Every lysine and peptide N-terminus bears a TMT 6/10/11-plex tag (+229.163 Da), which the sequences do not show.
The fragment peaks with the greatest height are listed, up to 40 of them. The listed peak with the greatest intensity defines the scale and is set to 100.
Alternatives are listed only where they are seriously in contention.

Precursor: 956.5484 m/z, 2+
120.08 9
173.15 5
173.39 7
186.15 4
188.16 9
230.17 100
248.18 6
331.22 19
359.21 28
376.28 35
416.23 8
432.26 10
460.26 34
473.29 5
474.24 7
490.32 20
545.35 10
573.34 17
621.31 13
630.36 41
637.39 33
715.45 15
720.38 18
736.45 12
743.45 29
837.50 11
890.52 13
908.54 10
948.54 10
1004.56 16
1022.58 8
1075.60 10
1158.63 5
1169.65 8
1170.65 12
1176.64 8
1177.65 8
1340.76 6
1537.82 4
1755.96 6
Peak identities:
120.08 immonium F
230.17 intact tag
331.22 a1
359.21 b1
376.28 y1
432.26 a2
460.26 b2
473.29 y2-NH3
490.32 y2
545.35 a3
573.34 b3
630.36 b4
637.39 y3
715.45 a5
736.45 y4
743.45 b5
837.50 y5
890.52 b6
908.54 y6
1004.56 b7
1022.58 y7
1075.60 b8
1158.63 b9-H2O
1169.65 y8
1176.64 b9
1177.65 b9+i
Sequence: ETLGLFNATVFNK [0.99]
PTMs: only the fixed ones
Chemical formula: C83[13C]8H144N18[15N]2O24
Theoretical neutral mass: 1911.0871 Da
Matched intensity: 82%
Stretches of unproven order: none

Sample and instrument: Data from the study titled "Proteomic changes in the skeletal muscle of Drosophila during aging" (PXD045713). The biological material was derived from Drosophila melanogaster. The sample: run type: fraction series; strain: w1118; material: thorax (skeletal muscle), male; mixed conditions: age 1 week and 8 weeks; fraction: 10. The sample was digested using trypsin. Fragmentation by HCD; spectra measured on Orbitrap Fusion.